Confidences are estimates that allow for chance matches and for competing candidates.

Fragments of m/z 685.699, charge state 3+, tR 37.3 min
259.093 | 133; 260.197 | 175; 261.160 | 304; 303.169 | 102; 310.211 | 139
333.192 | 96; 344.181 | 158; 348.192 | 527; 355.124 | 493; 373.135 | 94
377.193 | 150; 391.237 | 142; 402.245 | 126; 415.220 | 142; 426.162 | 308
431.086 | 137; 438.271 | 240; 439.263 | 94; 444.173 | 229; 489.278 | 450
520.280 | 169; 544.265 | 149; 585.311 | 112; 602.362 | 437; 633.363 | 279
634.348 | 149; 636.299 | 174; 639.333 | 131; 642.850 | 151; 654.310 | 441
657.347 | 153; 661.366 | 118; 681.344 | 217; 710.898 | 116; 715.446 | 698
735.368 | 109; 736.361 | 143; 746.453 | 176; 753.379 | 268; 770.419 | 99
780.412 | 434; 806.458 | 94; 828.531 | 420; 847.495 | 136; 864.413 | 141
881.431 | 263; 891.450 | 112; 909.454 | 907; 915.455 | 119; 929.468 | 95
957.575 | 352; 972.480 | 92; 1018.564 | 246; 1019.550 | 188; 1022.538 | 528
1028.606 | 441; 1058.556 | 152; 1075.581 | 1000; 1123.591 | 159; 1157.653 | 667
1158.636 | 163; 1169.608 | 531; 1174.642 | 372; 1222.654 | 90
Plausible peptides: {"EENAPLVQVGGNTLLEMIK": "99%"}
Modified residues: none | Formula: C89H151N23O30S | Share of listed intensity explained: 38% | Backbone bonds with an ion: 14 of 18 | Protein match: Beta sliding clamp (HNV28_06655, A0A7Y4IFA1) | Organism: Myxococcus xanthus | Measured neutral mass: 2054.075 Da | Residues the ladder does not order: P5-L6, G11-N12, I18-K19
Ion assignments:
- b2, 259.09
- y2, 260.20
- int(PLV), 310.21
- b3-H2O, 355.12
- b3, 373.14
- y3, 391.24
- b4-H2O, 426.16
- int(PLVQ), 438.27
- b4, 444.17
- y4, 520.28
- y5, 633.36
- b6-H2O, 636.30
- y12-H2O++, 642.85
- b6, 654.31
- b7-H2O, 735.37
- y6, 746.45
- b7, 753.38
- y15++, 806.46
- y7, 847.50
- b8-NH3, 864.41
- b8, 881.43
- y9, 1018.56
- y10-NH3, 1058.56
- y10, 1075.58
- y11, 1174.64
Probable second peptide in the scan: TLEAEILLSAVGR (2+, m/z 686.40): b3 344.18, y4 402.25, b4 415.22, y5 489.28, b5 544.27, y6 602.36, b6 657.35, y7 715.45, y8 828.53, y9 957.58, y10 1028.61, y11 1157.65

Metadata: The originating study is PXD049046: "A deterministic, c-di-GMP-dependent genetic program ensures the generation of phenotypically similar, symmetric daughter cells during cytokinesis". In terms of species, the sample is from Myxococcus xanthus. Recorded for this sample: material: cells; treatment: biotin 100 µM and cephalexin 35 µg/ml; time: 4 h; medium: 1% CTT liquid medium; extract: streptavidin enrichment of biotinylated proteins, on-bead tryptic digest. Protease used: trypsin. Setup: Orbitrap Exploris 480, HCD.